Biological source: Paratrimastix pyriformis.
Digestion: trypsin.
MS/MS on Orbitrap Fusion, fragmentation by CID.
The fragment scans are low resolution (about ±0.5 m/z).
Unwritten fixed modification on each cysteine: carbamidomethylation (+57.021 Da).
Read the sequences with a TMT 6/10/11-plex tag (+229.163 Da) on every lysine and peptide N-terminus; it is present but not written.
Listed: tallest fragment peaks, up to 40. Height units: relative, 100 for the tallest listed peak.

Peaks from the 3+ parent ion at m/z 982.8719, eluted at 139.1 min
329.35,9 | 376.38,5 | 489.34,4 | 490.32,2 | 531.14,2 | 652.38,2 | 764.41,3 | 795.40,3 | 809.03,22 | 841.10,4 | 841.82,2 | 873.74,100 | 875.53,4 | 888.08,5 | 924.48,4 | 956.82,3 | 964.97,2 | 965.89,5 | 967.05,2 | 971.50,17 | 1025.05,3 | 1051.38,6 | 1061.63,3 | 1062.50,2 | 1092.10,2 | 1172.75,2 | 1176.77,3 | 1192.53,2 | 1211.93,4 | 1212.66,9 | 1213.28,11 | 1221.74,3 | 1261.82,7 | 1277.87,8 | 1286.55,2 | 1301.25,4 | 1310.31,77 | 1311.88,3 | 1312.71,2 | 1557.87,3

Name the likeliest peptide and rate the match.
VPPPPEPAGTPFLAAVDHCFQLK
Est. probability: 99%
Alternatives: -

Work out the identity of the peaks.
329.35: b1, 376.38: y1, 489.34: y2, 764.41: y4, 809.03: y20^3, 873.74: y22^3, 888.08: y13^2, 924.48: y5, 1051.38: y17^2, 1061.63: y6, 1092.10: b19^2, 1172.75: b10, 1176.77: y7, 1212.66: y20^2, 1286.55: b22^2

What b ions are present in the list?
b1, b10, b19 and b22.